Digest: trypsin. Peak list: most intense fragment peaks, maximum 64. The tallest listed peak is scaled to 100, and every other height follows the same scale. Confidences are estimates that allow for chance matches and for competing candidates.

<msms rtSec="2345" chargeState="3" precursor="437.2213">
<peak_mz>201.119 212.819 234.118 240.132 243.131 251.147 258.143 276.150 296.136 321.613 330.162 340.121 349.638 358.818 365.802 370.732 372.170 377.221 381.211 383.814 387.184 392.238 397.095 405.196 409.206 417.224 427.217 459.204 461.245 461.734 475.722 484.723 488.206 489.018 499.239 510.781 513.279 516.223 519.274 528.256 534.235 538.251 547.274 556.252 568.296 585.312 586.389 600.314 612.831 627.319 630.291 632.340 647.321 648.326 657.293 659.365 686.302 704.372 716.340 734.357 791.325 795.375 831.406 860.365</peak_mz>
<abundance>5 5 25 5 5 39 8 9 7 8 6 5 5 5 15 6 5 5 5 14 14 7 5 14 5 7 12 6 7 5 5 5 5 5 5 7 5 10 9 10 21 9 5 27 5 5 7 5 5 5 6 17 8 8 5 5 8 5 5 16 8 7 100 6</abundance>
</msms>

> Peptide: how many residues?
The peptide has 11 residues.

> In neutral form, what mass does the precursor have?
Neutral mass: 1308.642 Da; formula: (m/z − 1.00728) × 3.

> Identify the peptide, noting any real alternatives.
DLLHPSLEEEK
How sure: confident
Could also be: none found

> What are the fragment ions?
b4++: 240.132
y2-H2O: 258.143
int. SLE: 330.162
y3-H2O: 387.184
y3: 405.196
int. PSLE: 427.217
int. SLEE: 459.204
b4-H2O: 461.245
y4-H2O: 516.223
y4: 534.235
y5-NH3: 630.291
y5: 647.321
y6-H2O: 716.340
y6: 734.357
y7: 831.406